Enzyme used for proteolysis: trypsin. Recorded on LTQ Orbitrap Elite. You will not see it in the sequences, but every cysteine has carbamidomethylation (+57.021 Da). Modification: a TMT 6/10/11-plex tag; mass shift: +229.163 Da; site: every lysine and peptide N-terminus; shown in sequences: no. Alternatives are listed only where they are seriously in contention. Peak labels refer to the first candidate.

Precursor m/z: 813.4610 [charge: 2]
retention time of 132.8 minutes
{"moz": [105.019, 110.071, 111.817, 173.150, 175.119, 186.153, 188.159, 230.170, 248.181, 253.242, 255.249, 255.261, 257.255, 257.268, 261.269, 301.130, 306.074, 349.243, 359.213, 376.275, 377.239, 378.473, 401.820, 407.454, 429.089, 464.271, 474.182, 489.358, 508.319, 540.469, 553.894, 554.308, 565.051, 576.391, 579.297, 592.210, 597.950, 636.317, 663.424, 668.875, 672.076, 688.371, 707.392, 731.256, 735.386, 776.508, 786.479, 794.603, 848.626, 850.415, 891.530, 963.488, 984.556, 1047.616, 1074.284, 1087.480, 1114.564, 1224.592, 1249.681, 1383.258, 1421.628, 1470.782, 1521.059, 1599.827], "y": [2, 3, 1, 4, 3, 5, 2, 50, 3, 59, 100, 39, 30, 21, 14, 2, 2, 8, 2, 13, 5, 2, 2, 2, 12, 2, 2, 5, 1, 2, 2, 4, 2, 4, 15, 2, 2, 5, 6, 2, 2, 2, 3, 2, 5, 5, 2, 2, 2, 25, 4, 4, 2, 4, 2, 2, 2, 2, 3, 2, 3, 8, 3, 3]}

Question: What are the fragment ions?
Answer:
| m/z | ion |
|---|---|
| 376.28 | y1 |
| 489.36 | y2 |
| 576.39 | y3 |
| 663.42 | y4 |
| 776.51 | y5 |
| 891.53 | y6 |
| 1047.62 | y8 |
| 1249.68 | y10 |
| 377.24 | b1 |
| 464.27 | b2 |
| 579.30 | b3 |
| 636.32 | b4 |
| 735.39 | b5 |
| 850.42 | b6 |
| 963.49 | b7 |
| 349.24 | a1 |
| 707.39 | a5 |
| 230.17 | intact tag |

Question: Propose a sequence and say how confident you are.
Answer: FSDGVDISSLK
Reliability: confident

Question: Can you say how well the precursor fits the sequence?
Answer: By calculation the m/z is 813.4612, which means an error of -0.2 ppm.